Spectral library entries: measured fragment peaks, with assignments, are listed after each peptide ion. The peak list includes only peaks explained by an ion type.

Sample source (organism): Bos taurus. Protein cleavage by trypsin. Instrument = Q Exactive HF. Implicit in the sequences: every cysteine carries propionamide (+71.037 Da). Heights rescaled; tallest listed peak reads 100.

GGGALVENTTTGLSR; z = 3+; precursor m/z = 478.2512
102.055[10] "immonium E";
112.087[7] "immonium R-NH3";
115.050[16] "b2";
158.092[11] "y1-NH3";
172.071[48] "b3";
175.120[47] "y1";
186.088[6] "internal GGA";
215.114[46] "a4";
242.149[11] "internal GAL";
243.108[48] "b4";
262.152[20] "y2";
267.156[6] "y5(2+)";
328.199[23] "a5";
338.180[16] "b5-H2O";
343.162[7] "internal VEN";
356.192[24] "b5";
375.237[8] "y3";
416.220[10] "y8-H2O(2+)";
427.263[12] "a6";
432.256[70] "y4";
455.258[6] "b6";
533.303[100] "y5";
634.352[37] "y6";
735.396[14] "y7";
831.429[6] "y8-H2O";
849.438[14] "y8";
960.479[7] "y9-H2O";
961.463[12] "y9-NH3";
978.480[8] "y9"
Match probability: 99%

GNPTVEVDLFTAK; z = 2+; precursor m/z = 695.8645
120.081[13] "immonium F";
129.102[15] "y1-H2O";
130.086[5] "y1-NH3";
147.113[22] "y1";
155.046[9] "b2-NH3";
171.113[49] "internal PT-CO";
172.072[30] "b2";
181.097[41] "internal PT-H2O";
199.108[57] "internal PT";
201.124[10] "y2-NH3";
218.150[10] "y2";
229.117[13] "internal VE";
252.098[9] "b3-NH3";
269.123[7] "b3";
280.166[31] "internal PTV-H2O";
298.176[10] "internal PTV";
319.198[27] "y3";
328.187[5] "internal VEV";
352.162[30] "b4-H2O";
353.145[18] "b4-NH3";
370.171[6] "b4";
427.218[20] "internal PTVE";
429.236[5] "internal TVEV";
451.228[10] "b5-H2O";
452.213[7] "b5-NH3";
466.268[21] "y4";
469.241[5] "b5";
579.350[24] "y5";
601.324[6] "y11-H2O(2+)";
610.333[80] "y11(2+)";
793.450[41] "y7";
904.469[12] "y8-H2O";
922.488[100] "y8";
1021.556[72] "y9";
1122.600[33] "y10";
1219.658[12] "y11"
Match probability: 99%

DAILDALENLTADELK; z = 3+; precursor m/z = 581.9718
129.103[35] "y1-H2O";
147.112[27] "y1";
159.077[45] "a2";
187.071[64] "b2";
300.155[96] "b3";
413.239[29] "b4";
575.303[62] "y5";
599.299[32] "b6";
676.351[100] "y6";
903.479[67] "y8"
Match probability: 99%